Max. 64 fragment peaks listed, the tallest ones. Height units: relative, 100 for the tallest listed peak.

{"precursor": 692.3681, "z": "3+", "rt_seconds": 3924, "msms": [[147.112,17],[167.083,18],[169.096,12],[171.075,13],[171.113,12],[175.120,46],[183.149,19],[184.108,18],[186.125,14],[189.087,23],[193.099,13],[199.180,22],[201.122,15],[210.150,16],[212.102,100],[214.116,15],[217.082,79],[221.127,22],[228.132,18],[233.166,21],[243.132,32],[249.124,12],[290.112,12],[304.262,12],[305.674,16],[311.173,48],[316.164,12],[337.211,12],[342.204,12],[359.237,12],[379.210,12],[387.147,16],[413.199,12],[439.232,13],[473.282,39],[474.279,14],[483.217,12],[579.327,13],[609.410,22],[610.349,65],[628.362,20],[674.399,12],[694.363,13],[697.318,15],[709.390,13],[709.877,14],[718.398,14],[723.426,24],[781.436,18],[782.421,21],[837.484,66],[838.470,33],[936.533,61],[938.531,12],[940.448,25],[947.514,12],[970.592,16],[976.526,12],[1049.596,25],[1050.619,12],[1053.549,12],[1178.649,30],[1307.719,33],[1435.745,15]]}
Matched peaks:
ion	m/z
y1	175.12
a2	189.09
b2	217.08
y5++	305.67
internal PNV	311.17
internal EIV	342.20
y3	359.24
internal PNVQ	439.23
y4	473.28
y5	610.35
internal PNVQEE	697.32
y12-H2O++	709.39
y12-NH3++	709.88
y12++	718.40
y6	723.43
y7	837.48
y8	936.53
y10	1178.65
y11	1307.72
y12	1435.75
Best hit: TDLPNVQEEIVNIHNALR
Estimated probability: 0.99
PTMs: none
Elemental formula: C89H147N27O30
Calculated mass: 2074.0807 Da
Species: Homo sapiens
Peptide ends: one end was not made by the enzyme
Stretches of unproven order: T1-D2, L3-V6, E9-I10, A16-L17

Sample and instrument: The sample is from Homo sapiens. The study compares the proteome of whole ejaculate with the proteomes of seminal plasma and spermatozoa separated from the same ejaculate. The aim is to judge whether ejaculate can serve as a simple specimen for protein markers of male fertility. Semen came from three healthy normozoospermic fertile donors; each fraction was measured by label-free shotgun proteomics with technical replicate injections. Proteins were proteolysed with trypsin. The spectra were recorded on Q Exactive HF.